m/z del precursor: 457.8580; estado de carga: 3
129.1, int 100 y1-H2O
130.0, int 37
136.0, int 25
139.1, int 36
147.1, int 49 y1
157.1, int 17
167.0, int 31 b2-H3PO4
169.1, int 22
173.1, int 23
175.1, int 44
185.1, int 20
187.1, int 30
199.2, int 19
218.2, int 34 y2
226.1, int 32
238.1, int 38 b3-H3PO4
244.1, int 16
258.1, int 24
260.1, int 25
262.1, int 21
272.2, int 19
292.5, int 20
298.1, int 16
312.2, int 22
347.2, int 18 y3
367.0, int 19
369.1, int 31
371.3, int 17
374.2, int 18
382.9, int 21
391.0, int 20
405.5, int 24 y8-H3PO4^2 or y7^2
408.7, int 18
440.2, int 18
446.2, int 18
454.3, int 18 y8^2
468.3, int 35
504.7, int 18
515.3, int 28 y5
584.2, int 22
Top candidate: S[Phospho]PAEPKS[Phospho]PAEAK
Chance of being right: 99%
Mods: phosphorylation on S1 and phosphorylation on S7; Matched intensity: 32%; Order not shown by the fragments: S1-E4, P5-S7, P8-A9

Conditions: Species of origin: Mus musculus. Spectra were acquired on Orbitrap Fusion Lumos. Expect fragment mass errors of up to 0.5 m/z.